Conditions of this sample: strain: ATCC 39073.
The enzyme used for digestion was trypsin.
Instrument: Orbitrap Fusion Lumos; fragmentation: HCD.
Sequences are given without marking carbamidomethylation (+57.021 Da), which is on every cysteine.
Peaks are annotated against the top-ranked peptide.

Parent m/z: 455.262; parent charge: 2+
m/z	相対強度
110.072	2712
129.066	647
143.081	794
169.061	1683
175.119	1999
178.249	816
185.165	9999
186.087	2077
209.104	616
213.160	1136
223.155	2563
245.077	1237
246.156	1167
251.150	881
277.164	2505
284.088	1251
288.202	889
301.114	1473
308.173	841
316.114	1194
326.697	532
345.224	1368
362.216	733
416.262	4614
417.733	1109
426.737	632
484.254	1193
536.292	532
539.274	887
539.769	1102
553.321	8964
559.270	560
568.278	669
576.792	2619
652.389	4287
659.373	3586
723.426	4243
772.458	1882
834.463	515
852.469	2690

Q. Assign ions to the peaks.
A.
| m/z | ion |
|---|---|
| 175.119 | y(1)+ +R |
| 288.202 | y(2)+ +L |
| 659.373 | y(5)+ +LEE |
| 772.458 | y(6)+ +I |
| 251.150 | b(2)+ +HI |
| 223.155 | a(2)+ |
| 110.072 | H immonium |

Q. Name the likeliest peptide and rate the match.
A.
1. HILEELR (high, 95%)
Looks chimeric with: VIGQDEAVHAVAR, charge 3, m/z 455.58; its peaks: b(2)+ 213.160, y(2)+ 246.156, y(3)+ 345.224, y(4)+ 416.262, y(5)+ 553.321, y(6)+ 652.389, y(7)+ 723.426, y(8)+ 852.469